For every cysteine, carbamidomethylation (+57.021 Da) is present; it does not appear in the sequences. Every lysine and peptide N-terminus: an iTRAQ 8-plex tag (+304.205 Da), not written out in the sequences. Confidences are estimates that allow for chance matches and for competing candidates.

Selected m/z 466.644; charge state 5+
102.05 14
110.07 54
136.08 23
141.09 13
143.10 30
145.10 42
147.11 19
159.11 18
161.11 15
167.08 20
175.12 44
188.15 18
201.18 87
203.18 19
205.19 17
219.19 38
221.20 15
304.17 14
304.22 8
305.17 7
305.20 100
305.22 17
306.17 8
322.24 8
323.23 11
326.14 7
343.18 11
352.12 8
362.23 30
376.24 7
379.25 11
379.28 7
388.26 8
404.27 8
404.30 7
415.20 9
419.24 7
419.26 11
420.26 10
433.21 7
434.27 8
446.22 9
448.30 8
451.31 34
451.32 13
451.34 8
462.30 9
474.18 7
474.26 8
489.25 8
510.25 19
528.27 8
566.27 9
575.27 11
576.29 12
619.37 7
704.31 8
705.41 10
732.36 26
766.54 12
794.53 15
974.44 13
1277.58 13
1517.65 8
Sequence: GKEEEEMRGEIEER
Confidence in the match: 0.99
Modified residues: only the fixed ones; Chemical formula: C82[13C]14H161N27[15N]2O35S; Theoretical neutral mass: 2328.1841 Da; Matched intensity: 20%; Bonds covered: 9 of 13; Species: Arachis hypogaea
Matched peaks:
175.12 y1
362.23 b1
732.36 y6
510.25 y8(2+)
794.53 b2
304.17 y2
1277.58 y10
766.54 a2
415.20 y3-H2O
462.30 b3(2+)
1517.65 y12-H2O
528.27 y4-H2O
433.21 y3

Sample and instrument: Sample: Arachis hypogaea. Sample details: run type: fraction series; material: shell; extract: high-pH reversed-phase peptide fraction; itraq channels: mixed treatment conditions. The digesting enzyme was trypsin. The instrument used was TripleTOF 5600.